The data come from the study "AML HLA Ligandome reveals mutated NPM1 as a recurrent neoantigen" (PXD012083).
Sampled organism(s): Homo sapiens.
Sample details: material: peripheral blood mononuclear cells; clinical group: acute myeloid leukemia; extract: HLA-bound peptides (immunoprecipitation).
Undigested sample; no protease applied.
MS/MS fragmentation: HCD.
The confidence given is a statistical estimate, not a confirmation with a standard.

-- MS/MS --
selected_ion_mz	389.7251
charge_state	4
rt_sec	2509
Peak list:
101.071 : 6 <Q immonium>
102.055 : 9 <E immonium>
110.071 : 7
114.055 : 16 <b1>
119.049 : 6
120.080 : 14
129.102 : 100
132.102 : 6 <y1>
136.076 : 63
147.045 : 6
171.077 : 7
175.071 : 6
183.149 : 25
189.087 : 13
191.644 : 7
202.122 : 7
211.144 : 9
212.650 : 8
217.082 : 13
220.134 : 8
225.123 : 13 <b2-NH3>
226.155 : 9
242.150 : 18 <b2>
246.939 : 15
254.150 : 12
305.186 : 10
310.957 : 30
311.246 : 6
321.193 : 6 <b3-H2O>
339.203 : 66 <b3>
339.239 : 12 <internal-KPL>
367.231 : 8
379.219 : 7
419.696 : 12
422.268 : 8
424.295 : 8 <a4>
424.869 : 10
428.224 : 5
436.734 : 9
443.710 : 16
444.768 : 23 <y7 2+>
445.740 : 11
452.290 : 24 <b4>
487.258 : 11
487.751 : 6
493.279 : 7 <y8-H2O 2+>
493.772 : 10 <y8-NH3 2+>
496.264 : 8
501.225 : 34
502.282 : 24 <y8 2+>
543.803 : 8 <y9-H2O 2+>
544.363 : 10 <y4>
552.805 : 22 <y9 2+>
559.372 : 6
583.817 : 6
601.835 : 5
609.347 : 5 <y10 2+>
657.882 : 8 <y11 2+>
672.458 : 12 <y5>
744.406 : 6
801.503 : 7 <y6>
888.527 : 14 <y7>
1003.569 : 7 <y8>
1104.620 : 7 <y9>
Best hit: (ac)-AKPLTDSEKRKQI
Estimated probability: 0.99
Modified residues: acetylation on the N-terminus | Elemental formula: C67H118N20O22 | Monoisotopic mass: 1554.8730 Da | Precursor mass error: -1.1 ppm | Bond coverage: 10 of 12 | Measured neutral mass: 1554.871 Da